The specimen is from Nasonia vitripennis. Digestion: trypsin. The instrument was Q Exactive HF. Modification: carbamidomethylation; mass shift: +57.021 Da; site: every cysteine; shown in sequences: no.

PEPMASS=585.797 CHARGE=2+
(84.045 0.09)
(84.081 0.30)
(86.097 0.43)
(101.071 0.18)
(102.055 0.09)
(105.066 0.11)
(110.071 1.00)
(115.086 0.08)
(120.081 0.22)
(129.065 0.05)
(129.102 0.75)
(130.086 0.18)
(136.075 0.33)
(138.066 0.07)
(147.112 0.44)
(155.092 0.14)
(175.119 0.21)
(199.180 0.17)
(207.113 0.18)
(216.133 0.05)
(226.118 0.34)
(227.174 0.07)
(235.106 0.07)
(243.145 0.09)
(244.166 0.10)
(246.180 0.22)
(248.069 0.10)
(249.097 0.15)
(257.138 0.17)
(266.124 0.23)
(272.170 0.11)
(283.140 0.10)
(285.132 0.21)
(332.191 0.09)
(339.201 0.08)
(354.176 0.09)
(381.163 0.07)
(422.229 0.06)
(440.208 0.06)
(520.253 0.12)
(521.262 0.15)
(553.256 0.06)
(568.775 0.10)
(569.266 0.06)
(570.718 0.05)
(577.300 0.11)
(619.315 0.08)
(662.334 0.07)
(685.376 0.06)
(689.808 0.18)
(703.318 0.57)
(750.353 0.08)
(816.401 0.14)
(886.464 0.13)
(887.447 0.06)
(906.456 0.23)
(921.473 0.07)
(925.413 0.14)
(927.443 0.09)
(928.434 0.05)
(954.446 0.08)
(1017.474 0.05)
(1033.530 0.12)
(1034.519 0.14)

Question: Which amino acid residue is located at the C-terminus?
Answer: Lysine, symbol K.

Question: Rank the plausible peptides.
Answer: HFNSPQVDVK [0.99]

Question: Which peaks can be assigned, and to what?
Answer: 147.11: y1; 246.18: y2; 886.46: y8; 1033.53: y9; 285.13: b2; 925.41: b8; 129.10: y1-H2O; 130.09: y1-NH3; 381.16: b3-H2O; 257.14: a2; 84.05: immonium Q-NH3; 84.08: immonium K-NH3; 101.07: immonium Q; 110.07: immonium H; 120.08: immonium F

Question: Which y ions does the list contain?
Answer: y1, y2, y8 and y9.

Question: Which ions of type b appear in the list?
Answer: b2 and b8.

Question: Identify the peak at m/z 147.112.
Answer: m/z 147.112 is assigned as y1, that is, the last residue (K), charge 1+.